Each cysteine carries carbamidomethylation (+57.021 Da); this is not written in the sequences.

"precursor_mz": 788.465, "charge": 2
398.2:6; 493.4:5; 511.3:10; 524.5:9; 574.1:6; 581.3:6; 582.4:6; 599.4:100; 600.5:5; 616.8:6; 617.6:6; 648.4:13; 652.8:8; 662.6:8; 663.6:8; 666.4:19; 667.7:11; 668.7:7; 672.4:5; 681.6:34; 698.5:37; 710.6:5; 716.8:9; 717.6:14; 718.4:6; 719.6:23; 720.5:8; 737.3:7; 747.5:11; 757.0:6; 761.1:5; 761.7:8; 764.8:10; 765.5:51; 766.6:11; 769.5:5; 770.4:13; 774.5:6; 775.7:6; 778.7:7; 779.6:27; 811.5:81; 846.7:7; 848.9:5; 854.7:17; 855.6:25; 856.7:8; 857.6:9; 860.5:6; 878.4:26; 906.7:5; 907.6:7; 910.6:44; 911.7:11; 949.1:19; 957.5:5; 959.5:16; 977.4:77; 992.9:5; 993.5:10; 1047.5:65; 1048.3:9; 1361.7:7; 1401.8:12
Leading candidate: TLGSGIHVLVPLVDR [99%]
Mods: none | Calculated mass: 1574.9144 Da | Matched intensity: 66% | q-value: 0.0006 | Protein: Band 7 protein (P0498E12.110, Q0J7W5) | Position in protein: 77-91 | Organism: Oryza sativa | Precursor neutral mass: 1574.915 Da | Residues whose order the peaks leave open: T1-L2, G3-I6, P11-D14
Annotation: b5-H2O (398.2) | b6-H2O (511.3) | y9++ (524.5) | y5 (599.4) | y5 isotope (600.5) | b7-H2O (648.4) | b7 (666.4) | y13-H2O++ (672.4) | y13++ (681.6) | y6 (698.5) | b8-H2O (747.5) | b8 (765.5) | b8 isotope (766.6) | parent-H2O++ (779.6) | y7 (811.5) | b9-H2O (860.5) | b9 (878.4) | y8 (910.6) | y8 isotope (911.7) | b10 (977.4) | y9 (1047.5) | y9 isotope (1048.3) | y13 (1361.7) | b14 (1401.8)

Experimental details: The analysed material came from Oryza sativa. Sample conditions: material: undifferentiated cultured cells; extract: tryptic digest; fraction: IEF fraction 4. The enzyme used for digestion was trypsin. The spectra were recorded on LTQ Orbitrap. Fragment m/z values are accurate only to about 0.5.